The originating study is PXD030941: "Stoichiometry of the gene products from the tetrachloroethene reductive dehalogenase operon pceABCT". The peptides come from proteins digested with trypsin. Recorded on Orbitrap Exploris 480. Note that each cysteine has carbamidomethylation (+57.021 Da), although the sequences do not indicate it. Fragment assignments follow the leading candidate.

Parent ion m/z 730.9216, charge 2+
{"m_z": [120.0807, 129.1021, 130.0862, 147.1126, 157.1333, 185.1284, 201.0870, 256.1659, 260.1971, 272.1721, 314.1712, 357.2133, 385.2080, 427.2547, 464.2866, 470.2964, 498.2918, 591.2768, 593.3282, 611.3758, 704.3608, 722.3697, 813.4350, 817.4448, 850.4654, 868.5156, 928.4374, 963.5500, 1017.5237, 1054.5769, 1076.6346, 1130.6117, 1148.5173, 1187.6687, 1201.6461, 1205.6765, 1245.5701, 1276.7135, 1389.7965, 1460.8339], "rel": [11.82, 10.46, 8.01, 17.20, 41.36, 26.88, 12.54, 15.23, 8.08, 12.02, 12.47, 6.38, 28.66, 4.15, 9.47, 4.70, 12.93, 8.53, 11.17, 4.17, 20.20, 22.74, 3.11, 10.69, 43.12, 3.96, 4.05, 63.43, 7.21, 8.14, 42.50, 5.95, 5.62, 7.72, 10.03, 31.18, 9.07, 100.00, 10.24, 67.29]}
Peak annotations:
120.0807 F immonium
129.1021 y1-H2O
130.0862 y1-NH3
147.1126 y1
157.1333 a2
185.1284 b2
201.0870 int AE
256.1659 b3
260.1971 y2
314.1712 int IAE
357.2133 a4
385.2080 b4
427.2547 int IAEI
464.2866 y4
470.2964 a5
498.2918 b5
593.3282 y5
611.3758 b6
704.3608 y6-H2O
722.3697 y6
850.4654 y7
868.5156 b8
963.5500 y8
1054.5769 b10
1076.6346 y9
1187.6687 y10-H2O
1201.6461 b11
1205.6765 y10
1276.7135 y11
1389.7965 y12
1460.8339 parent
Possible identities:
- AIAEILKEEGFIK - 0.99
Formula: C68H113N15O20 | Calculated monoisotopic mass: 1459.8286 Da | Intensity explained: 91% | Cleavages seen: 12 of 12 | Order not fixed by the main ion series: none